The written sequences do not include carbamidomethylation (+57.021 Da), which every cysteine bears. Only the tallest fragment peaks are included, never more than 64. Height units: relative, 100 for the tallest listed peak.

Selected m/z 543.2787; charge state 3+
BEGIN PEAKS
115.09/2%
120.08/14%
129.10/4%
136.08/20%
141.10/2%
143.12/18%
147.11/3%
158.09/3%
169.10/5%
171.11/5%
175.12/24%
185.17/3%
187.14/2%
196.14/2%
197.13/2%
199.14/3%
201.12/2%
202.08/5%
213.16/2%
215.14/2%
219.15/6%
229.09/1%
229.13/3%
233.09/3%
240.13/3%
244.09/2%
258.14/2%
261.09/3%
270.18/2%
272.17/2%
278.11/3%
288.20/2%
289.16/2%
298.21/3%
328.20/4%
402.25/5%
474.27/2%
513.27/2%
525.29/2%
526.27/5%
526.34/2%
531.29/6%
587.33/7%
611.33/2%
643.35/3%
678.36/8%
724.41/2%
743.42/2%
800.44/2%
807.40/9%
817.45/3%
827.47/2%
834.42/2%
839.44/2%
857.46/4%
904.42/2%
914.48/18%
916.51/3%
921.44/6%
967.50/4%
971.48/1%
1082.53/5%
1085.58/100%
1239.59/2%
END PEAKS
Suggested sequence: SGILQTGHCVIDTAR (0.90)
Chemical formula: C67H114N22O23S | Monoisotopic mass: 1626.8148 Da | Precursor mass error: -0.3 ppm | Share of listed intensity explained: 11% | Cleavages seen: 4 of 14 | Protein match: Nucleoside triphosphate pyrophosphatase (maf, A0ABY3Z020) | Observed mass: 1626.814 Da | Residues the ladder does not order: S1-I3, L4-G7, C9-A14
Peak annotations: y1 175.12, y1-NH3 158.09, b3-H2O 240.13, y2-NH3 229.13, y7 834.42, y11-H2O 1239.59, b3 258.14, y8 971.48

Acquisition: Organism: Streptomyces rimosus subsp. rimosus. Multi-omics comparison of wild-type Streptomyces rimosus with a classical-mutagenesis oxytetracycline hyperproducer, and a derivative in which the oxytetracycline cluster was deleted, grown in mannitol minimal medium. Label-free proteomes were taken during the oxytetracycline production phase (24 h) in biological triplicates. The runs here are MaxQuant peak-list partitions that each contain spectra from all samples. The sample was digested using trypsin. Acquired on Q Exactive HF. Fragments with a clear isotope pattern were recalculated as singly charged ions.